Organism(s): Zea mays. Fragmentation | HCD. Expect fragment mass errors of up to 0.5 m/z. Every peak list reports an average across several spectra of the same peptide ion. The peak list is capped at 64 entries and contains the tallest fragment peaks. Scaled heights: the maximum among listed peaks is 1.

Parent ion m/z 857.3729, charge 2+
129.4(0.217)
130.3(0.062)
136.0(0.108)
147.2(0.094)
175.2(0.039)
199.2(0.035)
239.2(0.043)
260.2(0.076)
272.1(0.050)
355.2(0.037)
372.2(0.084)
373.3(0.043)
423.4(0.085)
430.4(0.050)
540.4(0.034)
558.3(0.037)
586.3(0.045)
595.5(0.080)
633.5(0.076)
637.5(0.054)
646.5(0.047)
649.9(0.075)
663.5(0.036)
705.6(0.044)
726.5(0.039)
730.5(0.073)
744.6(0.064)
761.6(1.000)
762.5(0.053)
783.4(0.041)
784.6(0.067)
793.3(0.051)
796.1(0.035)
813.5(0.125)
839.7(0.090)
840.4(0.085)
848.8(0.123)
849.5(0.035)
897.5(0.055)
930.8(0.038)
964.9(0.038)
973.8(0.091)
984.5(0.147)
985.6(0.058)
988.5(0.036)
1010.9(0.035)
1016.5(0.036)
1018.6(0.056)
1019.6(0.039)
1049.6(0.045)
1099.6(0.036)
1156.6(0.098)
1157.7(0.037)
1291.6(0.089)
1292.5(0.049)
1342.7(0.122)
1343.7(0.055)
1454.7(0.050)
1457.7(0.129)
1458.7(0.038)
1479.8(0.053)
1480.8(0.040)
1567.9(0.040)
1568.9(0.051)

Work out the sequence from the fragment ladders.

For the precursor at m/z 857.3729 in charge state 2+, the neutral mass is 1712.731 Da.

y ladder from the C-terminus, baseline water + proton = 19.018:
y1 147.2: +128.2 = K/Q
y2 260.2: +113.0 = L/I
y3 423.4: +163.2 = Y
y5 595.5: +172.1 = a gap, perhaps A + T, or D + G
y6 726.5: +131.0 = M
y7 783.4: +56.9 = G
y8 840.4: +57.0 = G
y9 897.5: +57.1 = G
y10 984.5: +87.0 = S
y11 1099.6: +115.1 = D
y12 1156.6: +57.0 = G
y? 1342.7: +186.1 = a gap, perhaps W, or A + D, or E + G, or S + V
y? 1457.7: +115.0 = D
Interval from the last y ion to the full peptide (MH+): 256.0 = possibly K/Q + K/Q

b series, N-terminal end first, starting from the mass of a proton (1.007):
b? 372.2: +371.2 = a gap, not read here
b? 558.3: +186.1 = a gap, perhaps W, or A + D, or E + G, or S + V
b? 730.5: +172.2 = a gap, perhaps A + T, or D + G
b? 988.5: +258.0 = possibly E + E
b? 1291.6: +303.1 = a gap, perhaps F + R, or M(+15.99) + R
b? 1454.7: +163.1 = Y
MH+ less water exceeds the last b ion by 241.0, corresponding to a gap, perhaps K/Q + L/I

These singly charged ions give only part of the sequence: [256.0]D[186.1]GDSGGGM[172.1]YL(K/Q). Mass does not tell L from I, so L stands for either.

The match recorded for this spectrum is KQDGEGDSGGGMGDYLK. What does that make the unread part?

KQ weighs 256.154, for the gap of 256.0.
GE weighs 186.064, for the gap of 186.1.
GD weighs 172.048, for the gap of 172.1.
Peptide mass: 1712.731 Da (calculated).

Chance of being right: 99%
Labelled peaks: {"136.0": "imm(Y)", "147.2": "y1", "239.2": "b2-H2O", "260.2": "y2", "355.2": "b3-NH3", "372.2": "b3", "423.4": "y3", "540.4": "b5-H2O", "558.3": "b5", "595.5": "y5", "726.5": "y6", "730.5": "b7", "783.4": "y7", "840.4": "y8", "848.8": "precursor-H2O++", "897.5": "y9", "984.5": "y10", "985.6": "y10 iso1", "988.5": "b11", "1099.6": "y11", "1156.6": "y12", "1157.7": "y12 iso1", "1291.6": "b14", "1292.5": "b14 iso1", "1342.7": "y14", "1343.7": "y14 iso1", "1454.7": "b15", "1457.7": "y15", "1458.7": "y15 iso1"}